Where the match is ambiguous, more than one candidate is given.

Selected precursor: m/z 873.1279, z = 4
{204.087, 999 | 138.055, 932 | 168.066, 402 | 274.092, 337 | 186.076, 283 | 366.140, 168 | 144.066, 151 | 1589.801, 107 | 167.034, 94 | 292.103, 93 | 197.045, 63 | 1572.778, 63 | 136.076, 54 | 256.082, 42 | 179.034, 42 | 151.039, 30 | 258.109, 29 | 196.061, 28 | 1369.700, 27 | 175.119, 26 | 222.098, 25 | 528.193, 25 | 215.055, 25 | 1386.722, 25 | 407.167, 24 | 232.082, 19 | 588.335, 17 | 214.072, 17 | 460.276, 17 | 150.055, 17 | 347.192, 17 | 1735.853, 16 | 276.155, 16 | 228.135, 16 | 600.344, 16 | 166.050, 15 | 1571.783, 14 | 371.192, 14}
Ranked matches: {"QELN(+2100.76)NSLQLAEK picked at isotope +2": 0.90}
Molecular formula: C139H231N23O79 | Intensity explained: 85% | Bonds covered: 6 of 11 | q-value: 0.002 | Neutral mass: 3488.482 Da (M+2 peak) | Order not fixed by the main ion series: Q1-E2, N4-L7, E11-K12
Fragment ions: {"y2": 276.155, "y3": 347.192, "y4": 460.276, "y5": 588.335, "b2": 258.109, "b3": 371.192, "HexNAc fragment oxonium": 138.055, "HexNAc fragment oxonium": 144.066, "HexNAc-2H2O oxonium": 168.066, "HexNAc-H2O oxonium": 186.076, "HexNAc oxonium": 204.087, "NeuAc-H2O oxonium": 274.092, "NeuAc oxonium": 292.103, "HexHexNAc oxonium": 366.140, "Hex2HexNAc oxonium": 528.193, "Y0": 1386.722, "Y1": 1589.801, "Y1+Fuc": 1735.853, "internal-LN": 228.135}

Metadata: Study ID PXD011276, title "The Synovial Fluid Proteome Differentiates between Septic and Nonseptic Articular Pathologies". The sample material stems from Equus caballus. Experimental condition: material: synovial fluid; health: healthy; collection: post mortem, abattoir; extract: ProteoMiner low-abundance protein enrichment, on-bead tryptic digest. Protein cleavage by trypsin. The data come from Q Exactive.